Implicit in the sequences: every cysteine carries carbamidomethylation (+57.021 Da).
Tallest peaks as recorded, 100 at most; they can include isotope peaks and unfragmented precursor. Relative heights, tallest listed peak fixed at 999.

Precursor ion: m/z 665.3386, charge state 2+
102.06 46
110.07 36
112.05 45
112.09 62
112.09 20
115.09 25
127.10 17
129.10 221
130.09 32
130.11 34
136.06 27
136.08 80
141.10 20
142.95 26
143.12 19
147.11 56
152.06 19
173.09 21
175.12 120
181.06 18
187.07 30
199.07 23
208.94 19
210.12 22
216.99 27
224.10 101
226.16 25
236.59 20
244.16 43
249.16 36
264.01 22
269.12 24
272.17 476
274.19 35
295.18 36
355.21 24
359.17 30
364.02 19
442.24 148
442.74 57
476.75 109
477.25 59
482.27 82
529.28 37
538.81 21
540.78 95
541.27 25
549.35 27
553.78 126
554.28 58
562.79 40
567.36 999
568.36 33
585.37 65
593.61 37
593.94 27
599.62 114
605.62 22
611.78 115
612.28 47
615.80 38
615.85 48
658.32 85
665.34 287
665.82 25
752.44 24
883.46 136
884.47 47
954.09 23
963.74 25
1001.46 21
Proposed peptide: unassigned
Neutral mass: 1328.663 Da

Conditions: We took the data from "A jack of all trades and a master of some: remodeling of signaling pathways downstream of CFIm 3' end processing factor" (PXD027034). Biological source: Homo sapiens. The instrument used was Q Exactive HF.